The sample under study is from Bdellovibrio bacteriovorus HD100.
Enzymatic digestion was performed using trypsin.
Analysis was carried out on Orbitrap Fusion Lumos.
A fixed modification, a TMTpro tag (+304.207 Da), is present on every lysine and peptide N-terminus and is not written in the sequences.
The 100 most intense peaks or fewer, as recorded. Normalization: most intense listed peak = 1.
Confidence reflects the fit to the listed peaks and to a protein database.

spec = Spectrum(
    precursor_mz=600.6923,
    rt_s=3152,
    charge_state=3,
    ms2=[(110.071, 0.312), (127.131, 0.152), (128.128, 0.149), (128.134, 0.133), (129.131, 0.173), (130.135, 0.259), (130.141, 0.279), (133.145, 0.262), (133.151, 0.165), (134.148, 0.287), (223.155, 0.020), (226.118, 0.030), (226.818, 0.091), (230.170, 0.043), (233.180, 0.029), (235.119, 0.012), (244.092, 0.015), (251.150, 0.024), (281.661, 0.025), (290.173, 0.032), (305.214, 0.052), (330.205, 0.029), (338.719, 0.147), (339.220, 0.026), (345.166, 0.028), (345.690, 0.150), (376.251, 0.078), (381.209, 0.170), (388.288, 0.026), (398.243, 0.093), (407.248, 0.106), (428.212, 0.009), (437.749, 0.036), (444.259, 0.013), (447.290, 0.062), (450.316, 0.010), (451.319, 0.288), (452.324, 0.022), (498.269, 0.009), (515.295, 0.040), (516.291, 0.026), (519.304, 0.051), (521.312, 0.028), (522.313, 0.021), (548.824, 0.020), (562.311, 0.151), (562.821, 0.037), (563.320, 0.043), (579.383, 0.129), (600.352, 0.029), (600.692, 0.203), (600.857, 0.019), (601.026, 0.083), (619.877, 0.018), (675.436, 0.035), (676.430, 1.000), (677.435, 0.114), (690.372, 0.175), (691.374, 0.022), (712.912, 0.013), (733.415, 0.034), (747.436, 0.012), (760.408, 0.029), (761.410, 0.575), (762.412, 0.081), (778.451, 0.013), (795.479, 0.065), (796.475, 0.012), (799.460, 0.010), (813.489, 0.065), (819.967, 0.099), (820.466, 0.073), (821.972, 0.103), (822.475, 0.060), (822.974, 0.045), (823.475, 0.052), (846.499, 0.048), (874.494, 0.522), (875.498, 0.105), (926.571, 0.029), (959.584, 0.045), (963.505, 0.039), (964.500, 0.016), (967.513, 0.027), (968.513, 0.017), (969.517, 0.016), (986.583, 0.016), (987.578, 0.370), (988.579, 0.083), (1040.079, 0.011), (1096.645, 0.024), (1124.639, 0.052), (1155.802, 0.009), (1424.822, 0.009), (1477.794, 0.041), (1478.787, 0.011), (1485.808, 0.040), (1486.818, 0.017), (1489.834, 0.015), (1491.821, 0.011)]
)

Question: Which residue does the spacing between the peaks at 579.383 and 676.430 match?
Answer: Measured gap 97.047 versus residue mass 97.053: a match to proline (P).

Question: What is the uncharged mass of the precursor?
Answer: 1799.055 Da, where the mass equals 3 times (m/z − 1.00728).

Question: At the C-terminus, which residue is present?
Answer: K = lysine.

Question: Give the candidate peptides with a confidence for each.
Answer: AADQALLHPQK 0.99

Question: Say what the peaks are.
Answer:
* 110.071 = Imm-H
* 127.131 = tag reporter
* 128.128 = tag reporter
* 128.134 = tag reporter
* 129.131 = tag reporter
* 130.135 = tag reporter
* 130.141 = tag reporter
* 133.145 = tag reporter
* 133.151 = tag reporter
* 134.148 = tag reporter
* 223.155 = internal LH-CO
* 226.118 = internal PQ
* 235.119 = internal HP
* 244.092 = internal DQ
* 251.150 = internal LH
* 305.214 = whole tag
* 330.205 = y3-NH3++
* 338.719 = y3++
* 339.220 = y3++ isotope
* 376.251 = b1
* 407.248 = y4++
* 428.212 = internal DQAL
* 447.290 = b2
* 451.319 = y1
* 452.324 = y1 isotope
* 562.311 = b3
* 562.821 = b8++
* 563.320 = b8++ isotope
* 579.383 = y2
* 600.692 = p+++
* 601.026 = p+++ isotope
* 619.877 = y8++
* 676.430 = y3
* 677.435 = y3 isotope
* 690.372 = b4
* 691.374 = b4 isotope
* 712.912 = y10++
* 733.415 = a5
* 761.410 = b5
* 762.412 = b5 isotope
* 795.479 = y4-H2O
* 796.475 = y4-H2O isotope
* 813.489 = y4
* 846.499 = a6
* 874.494 = b6
* 875.498 = b6 isotope
* 926.571 = y5
* 959.584 = a7
* 987.578 = b7
* 988.579 = b7 isotope
* 1096.645 = a8
* 1124.639 = b8
* 1424.822 = y10

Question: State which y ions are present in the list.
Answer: y1, y2, y3, y4, y5, y8 and y10.

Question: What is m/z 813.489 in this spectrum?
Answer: The ion observed at m/z 813.489 is y4. It represents the last 4 residues (HPQK), charge 1+.

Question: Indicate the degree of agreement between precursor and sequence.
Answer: Calc. m/z 600.6923, error 0.0 ppm.

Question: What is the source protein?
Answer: Uncharacterized protein (Bd2766, Q6MJK9), residues 166 to 176.